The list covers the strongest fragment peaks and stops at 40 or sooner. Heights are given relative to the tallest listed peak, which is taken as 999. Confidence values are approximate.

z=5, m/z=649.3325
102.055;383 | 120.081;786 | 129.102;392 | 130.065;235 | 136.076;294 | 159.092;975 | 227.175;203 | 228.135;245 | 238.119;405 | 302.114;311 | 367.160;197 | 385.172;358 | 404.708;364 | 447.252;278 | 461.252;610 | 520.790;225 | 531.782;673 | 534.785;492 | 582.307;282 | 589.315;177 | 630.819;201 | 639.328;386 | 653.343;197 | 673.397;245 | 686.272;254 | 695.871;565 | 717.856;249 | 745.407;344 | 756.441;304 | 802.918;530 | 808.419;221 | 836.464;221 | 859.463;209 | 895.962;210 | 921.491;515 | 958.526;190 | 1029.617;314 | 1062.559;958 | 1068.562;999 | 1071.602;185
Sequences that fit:
- HISHLYGLFPGTEWDVLNTPEYAEAVRK (prob. 90%)
Chemical formula: C150H220N38O43
Calculated mass: 3241.6196 Da
Matched intensity: 79%
Bond coverage: 12 of 27
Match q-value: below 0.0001
Protein's organism: Akkermansia muciniphila
Order not fixed by the main ion series: H1-G7, P10-E13, P20-E21, A23-K28
Peaks accounted for: imm E 102.06, imm F 120.08, y1-H2O 129.10, imm Y 136.08, imm W 159.09, LN internal 228.14, WD internal 302.11, PGTE internal 385.17, b7++ 404.71, b8++ 461.25, y9++ 531.78, b9++ 534.79, y10++ 582.31, y11-NH3++ 630.82, y11++ 639.33, b12-H2O++ 653.34, y6 673.40, y12++ 695.87, b13-H2O++ 717.86, y13++ 745.41, y14++ 802.92, b7 808.42, y7 836.46, y15++ 895.96, b8 921.49, y9 1062.56, b9 1068.56

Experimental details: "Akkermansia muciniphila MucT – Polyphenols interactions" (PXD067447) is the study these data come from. Sample source (organism): Akkermansia muciniphila ATCC BAA-835. Conditions of this sample: strain: MucT (ATCC BAA-835); material: cells; medium: basal medium; treatment: vehicle control; time: 12 h. Digestion protease: trypsin. Fragment spectra were generated by HCD and measured on Orbitrap Exploris 480.